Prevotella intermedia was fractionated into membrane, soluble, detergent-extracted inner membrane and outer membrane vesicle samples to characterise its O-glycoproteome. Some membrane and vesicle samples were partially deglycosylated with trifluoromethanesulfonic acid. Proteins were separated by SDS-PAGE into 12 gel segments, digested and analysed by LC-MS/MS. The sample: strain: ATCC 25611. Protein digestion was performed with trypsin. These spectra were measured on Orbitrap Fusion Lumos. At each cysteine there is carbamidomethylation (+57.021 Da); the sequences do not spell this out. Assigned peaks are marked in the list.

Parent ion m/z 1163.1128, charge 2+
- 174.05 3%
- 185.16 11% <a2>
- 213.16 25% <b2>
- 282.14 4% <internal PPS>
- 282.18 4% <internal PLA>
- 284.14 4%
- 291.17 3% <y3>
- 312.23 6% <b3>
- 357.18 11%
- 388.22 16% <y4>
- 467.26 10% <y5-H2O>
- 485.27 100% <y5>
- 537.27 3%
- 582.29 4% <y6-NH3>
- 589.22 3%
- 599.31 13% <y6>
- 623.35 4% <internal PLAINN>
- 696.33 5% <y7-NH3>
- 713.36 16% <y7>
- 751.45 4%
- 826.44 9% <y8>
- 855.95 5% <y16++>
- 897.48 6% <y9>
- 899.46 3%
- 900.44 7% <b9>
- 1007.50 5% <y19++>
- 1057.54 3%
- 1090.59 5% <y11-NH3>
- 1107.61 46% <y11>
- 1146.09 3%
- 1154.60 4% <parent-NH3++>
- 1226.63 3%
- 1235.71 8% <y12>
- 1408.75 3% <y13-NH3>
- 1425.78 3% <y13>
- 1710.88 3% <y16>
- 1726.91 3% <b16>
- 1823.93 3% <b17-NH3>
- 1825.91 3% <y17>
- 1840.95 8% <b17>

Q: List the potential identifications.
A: VLVSTDGNNW(kyn)KPLAINNPPSGK
Probability: 90%

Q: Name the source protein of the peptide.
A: DNA-binding protein (CUC04_01980, A0A2G9IEU9), residues 261 to 282; number of other genes with the same peptide: 9.

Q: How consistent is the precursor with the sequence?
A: A theoretical m/z of 1163.1135 puts the error at -0.6 ppm.

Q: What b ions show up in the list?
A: b2, b3, b9, b16 and b17.

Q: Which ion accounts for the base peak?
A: The peak at m/z 485.27 is the ion y5, which here means the last 5 residues (PPSGK), charge 1+.